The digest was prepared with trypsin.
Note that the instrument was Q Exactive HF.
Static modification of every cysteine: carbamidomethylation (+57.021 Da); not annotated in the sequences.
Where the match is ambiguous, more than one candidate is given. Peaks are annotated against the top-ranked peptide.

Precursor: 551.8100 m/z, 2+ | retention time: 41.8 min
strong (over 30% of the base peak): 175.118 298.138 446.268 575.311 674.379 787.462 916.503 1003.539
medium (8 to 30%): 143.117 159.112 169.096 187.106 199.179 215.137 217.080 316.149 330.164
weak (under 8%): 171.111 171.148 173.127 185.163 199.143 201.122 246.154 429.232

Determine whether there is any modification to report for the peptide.
None to report.

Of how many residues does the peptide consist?
Length: 10 residues.

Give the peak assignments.
175.118 y1 | 246.154 y2 | 446.268 y4 | 575.311 y5 | 674.379 y6 | 787.462 y7 | 916.503 y8 | 1003.539 y9 | 187.106 b2 | 316.149 b3 | 429.232 b4 | 169.096 b2-18 | 298.138 b3-18 | 159.112 a2 | 173.127 int. SL-28 | 201.122 int. SL | 217.080 int. SE | 330.164 int. SEL

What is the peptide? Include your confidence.
VSELVESLAR
Assignment confidence: confident